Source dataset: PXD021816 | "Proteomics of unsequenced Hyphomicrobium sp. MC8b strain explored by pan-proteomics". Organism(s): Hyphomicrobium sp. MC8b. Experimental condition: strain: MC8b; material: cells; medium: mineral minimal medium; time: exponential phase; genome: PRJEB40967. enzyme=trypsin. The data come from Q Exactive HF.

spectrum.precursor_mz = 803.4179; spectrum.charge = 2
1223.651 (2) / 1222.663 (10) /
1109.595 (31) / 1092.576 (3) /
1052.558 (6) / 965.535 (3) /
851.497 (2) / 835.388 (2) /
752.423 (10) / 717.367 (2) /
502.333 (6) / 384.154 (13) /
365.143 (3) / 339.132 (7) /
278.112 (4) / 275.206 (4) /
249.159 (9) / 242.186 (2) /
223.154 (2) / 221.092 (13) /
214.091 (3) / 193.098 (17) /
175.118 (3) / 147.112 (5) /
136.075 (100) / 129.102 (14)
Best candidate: GYYLGSNVSYNLKK
Reliability: 0.99
Calculated monoisotopic mass: 1604.8199 Da; Error: +0.9 ppm; Share of listed intensity explained: 89%; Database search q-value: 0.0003
Annotation:
| m/z | ion |
|---|---|
| 147.112 | y1 |
| 275.206 | y2 |
| 502.333 | y4 |
| 752.423 | y6 |
| 851.497 | y7 |
| 965.535 | y8 |
| 1052.558 | y9 |
| 1109.595 | y10 |
| 1222.663 | y11 |
| 221.092 | b2 |
| 384.154 | b3 |
| 129.102 | y1-H2O |
| 1092.576 | y10-NH3 |
| 193.098 | a2 |
| 242.186 | LK internal |
| 278.112 | YN internal |
| 365.143 | SYN internal |
| 136.075 | imm. Y |